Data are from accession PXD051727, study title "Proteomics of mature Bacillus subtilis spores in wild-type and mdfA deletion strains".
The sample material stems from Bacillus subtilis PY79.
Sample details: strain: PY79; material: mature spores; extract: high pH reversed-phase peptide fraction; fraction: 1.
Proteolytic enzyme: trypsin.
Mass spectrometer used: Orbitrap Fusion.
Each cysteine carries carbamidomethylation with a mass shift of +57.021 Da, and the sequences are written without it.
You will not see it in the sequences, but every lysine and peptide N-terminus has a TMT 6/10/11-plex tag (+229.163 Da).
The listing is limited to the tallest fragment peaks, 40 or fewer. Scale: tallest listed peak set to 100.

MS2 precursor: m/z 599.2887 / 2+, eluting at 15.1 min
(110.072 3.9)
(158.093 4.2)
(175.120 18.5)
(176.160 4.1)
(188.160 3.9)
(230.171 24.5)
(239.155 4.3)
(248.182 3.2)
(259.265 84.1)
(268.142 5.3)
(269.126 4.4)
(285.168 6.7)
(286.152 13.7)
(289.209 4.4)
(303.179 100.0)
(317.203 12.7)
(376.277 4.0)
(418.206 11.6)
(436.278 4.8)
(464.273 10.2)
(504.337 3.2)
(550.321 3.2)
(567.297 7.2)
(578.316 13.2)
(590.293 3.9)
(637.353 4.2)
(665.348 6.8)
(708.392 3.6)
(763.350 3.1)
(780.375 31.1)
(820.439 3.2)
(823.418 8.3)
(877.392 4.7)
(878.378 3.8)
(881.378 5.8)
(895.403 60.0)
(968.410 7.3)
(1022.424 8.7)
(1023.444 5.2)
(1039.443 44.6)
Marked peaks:
175.120: y1 +R
303.179: y2 +Q
418.206: y3 +D
881.378: y7
317.203: b1 +S
464.273: b2 +F
578.316: b3 +N
665.348: b4 +S
780.375: b5 +D
895.403: b6 +D
158.093: y1-NH3
285.168: y2-H2O
286.152: y2-NH3
763.350: b5-NH3
877.392: b6-H2O
878.378: b6-NH3
289.209: a1
436.278: a2
550.321: a3
637.353: a4
230.171: cleaved tag
What it could be: {"SFNSDDQR": "almost certain"}
PTMs: only the fixed ones | Chemical formula: C46[13C]4H77N14[15N]O19 | Error: +0.3 ppm | Matched intensity: 62% | Cleavages seen: 7 of 7 | Protein match: Transcription-repair-coupling factor (mfd, P37474) | Order not shown by the fragments: none